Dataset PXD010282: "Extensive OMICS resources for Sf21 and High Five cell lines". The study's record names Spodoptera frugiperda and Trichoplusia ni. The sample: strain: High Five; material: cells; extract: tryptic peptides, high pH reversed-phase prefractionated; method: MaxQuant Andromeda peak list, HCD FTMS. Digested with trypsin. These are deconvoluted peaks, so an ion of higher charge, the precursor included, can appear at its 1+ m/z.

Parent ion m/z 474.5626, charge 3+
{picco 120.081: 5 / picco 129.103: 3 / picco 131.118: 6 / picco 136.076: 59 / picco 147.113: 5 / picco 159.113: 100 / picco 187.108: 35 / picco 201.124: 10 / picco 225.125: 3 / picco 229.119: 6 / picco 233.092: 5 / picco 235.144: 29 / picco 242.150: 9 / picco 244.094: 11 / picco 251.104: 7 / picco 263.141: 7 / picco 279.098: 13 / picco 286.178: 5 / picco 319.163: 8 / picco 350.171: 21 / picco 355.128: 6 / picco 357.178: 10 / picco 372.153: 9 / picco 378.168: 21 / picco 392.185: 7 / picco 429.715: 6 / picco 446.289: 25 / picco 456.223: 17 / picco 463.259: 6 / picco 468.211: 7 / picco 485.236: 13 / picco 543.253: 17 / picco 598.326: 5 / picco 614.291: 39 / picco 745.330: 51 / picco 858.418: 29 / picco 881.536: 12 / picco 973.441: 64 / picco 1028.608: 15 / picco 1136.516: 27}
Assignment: SVVYDLMASHGDK (99%)
Mods: none
Theoretical neutral mass: 1420.6657 Da
Precursor error: +0.2 ppm
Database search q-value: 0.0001
Stretches of unproven order: S1-V2, G11-D12
Labelled peaks: 129.103 y1-H2O+, 136.076 immonium Y, 147.113 y1+, 159.113 a2+, 187.108 b2+, 201.124 internal DL-CO, 229.119 internal DL, 235.144 internal VY-CO, 251.104 internal YD-CO, 263.141 internal VY, 279.098 internal YD, 286.178 b3+, 319.163 y3+, 378.168 internal VYD, 392.185 internal YDL, 429.715 y8++, 456.223 y4+, 543.253 y5+, 614.291 y6+, 745.330 y7+, 858.418 y8+, 973.441 y9+, 1136.516 y10+